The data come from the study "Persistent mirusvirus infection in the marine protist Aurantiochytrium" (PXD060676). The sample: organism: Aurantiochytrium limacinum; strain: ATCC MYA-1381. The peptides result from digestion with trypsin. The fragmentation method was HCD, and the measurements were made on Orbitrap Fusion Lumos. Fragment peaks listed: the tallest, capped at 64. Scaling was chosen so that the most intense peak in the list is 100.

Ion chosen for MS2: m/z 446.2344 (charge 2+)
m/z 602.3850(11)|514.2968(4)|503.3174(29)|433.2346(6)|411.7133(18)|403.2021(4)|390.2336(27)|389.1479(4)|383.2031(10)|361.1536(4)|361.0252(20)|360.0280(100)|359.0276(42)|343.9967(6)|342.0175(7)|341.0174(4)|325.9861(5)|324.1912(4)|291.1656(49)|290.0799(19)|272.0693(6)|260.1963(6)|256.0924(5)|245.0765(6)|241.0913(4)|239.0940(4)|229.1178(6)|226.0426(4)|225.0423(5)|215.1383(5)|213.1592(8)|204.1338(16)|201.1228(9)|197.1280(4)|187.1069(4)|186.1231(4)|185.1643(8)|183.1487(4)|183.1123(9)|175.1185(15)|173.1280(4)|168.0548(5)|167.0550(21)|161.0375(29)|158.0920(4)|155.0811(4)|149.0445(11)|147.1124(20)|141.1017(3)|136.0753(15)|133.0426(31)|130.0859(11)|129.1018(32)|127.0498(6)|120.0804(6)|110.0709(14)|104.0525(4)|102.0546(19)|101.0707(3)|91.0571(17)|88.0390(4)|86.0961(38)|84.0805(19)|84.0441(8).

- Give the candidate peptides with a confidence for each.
  GCEVIVSGK (prob. 99%)

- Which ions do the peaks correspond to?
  {"y(1)": 147.1124, "y(2)": 204.1338, "y(3)": 291.1656, "y(4)": 390.2336, "y(5)": 503.3174, "y(6)": 602.3850, "b(2)": 161.0375, "b(3)": 290.0799, "b(4)": 389.1479, "y(1)-H2O": 129.1018, "y(1)-NH3": 130.0859, "y(2)-H2O": 186.1231, "y(2)-NH3": 187.1069, "b(3)-H2O": 272.0693, "a(2)": 133.0426, "a(4)": 361.1536, "immonium E-H2O": 84.0441, "immonium K-NH3": 84.0805, "immonium L/I": 86.0961, "immonium E": 102.0546}

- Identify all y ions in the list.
  y1, y2, y3, y4, y5 and y6.